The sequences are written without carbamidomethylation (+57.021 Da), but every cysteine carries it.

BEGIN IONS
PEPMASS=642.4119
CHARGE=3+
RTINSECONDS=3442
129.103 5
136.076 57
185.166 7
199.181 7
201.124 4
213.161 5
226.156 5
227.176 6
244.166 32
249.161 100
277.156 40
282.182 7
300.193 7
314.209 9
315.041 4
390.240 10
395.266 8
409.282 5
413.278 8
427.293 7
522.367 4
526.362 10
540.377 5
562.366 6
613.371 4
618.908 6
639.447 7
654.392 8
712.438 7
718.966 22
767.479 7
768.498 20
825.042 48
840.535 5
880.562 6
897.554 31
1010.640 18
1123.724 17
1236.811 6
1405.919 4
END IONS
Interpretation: YILVSLILLGKVQQLPK (prob. 99%)
Molecular formula: C93H161N21O22 | Mass error: +0.7 ppm | Explained intensity: 88% | Bond coverage: 11 of 16 | From protein: COP9 signalosome complex subunit 3 (COPS3, Q9UNS2) | Measured neutral mass: 1924.214 Da | Residues the ladder does not order: Y1-I2, S5-L6, Q13-L15, P16-K17
Peaks accounted for: a2 (249.16), imm Y (136.08), y15++ (825.04), b2 (277.16), y2 (244.17), y8 (897.55), y13++ (718.97), y14++ (768.50), y9 (1010.64), y10 (1123.72), b3 (390.24), SLI internal (314.21), ILVS internal (413.28), SLIL internal (427.29), LVS internal (300.19), LV-CO internal (185.17), LVS-H2O internal (282.18), y6 (712.44), IL-CO internal (199.18), IL internal (227.18), y10++ (562.37), y11++ (618.91), y11 (1236.81), y7 (840.54), LV internal (213.16), y1-H2O (129.10), y2-H2O (226.16), y5 (613.37), SL internal (201.12)

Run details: Organism of origin: Homo sapiens. Proteins were proteolysed with trypsin. Precursor fragmentation: HCD.